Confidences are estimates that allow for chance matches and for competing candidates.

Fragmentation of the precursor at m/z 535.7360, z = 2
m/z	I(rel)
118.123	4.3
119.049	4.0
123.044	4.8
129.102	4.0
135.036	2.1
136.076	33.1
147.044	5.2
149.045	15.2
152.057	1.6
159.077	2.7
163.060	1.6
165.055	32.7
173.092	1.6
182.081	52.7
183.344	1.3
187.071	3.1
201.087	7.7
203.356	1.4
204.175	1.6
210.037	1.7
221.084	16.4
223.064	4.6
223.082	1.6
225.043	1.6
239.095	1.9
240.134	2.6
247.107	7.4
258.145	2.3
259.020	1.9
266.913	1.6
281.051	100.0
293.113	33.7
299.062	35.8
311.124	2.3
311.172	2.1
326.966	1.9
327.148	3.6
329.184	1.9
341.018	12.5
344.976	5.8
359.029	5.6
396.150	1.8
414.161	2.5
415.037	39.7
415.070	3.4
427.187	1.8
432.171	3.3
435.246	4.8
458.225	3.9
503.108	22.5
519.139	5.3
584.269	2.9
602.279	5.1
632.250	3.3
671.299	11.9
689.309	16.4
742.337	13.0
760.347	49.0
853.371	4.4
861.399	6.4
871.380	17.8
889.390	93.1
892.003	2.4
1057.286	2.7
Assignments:
136.076: Imm-Y
159.077: internal SA
173.092: internal EA-28
182.081: y1
187.071: internal EG
201.087: internal EA
240.134: b2-18
258.145: b2
293.113: y2-18
311.124: y2
311.172: b3-18
329.184: b3
458.225: b4
584.269: b6-18
602.279: b6
671.299: b7-18
689.309: b7
742.337: b8-18
760.347: b8
861.399: a9
871.380: b9-18
889.390: b9
Putative peptide: KEAEGSSAEY, probability 0.99
Mods: none
Elemental formula: C44H67N11O20
Backbone bonds with an ion: 7 of 9
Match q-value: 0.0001
Protein's organism: Homo sapiens
Observed mass: 1069.457 Da

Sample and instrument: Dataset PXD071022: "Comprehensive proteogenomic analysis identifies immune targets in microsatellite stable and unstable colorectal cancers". The specimen is from Homo sapiens. The sample: material: primary tumor tissue (sigmoid colon); clinical group: colon adenocarcinoma; extract: HLA class I peptides (W6/32 immunoprecipitation). These are peptides measured without any protease digest. MS used: Orbitrap Ascend.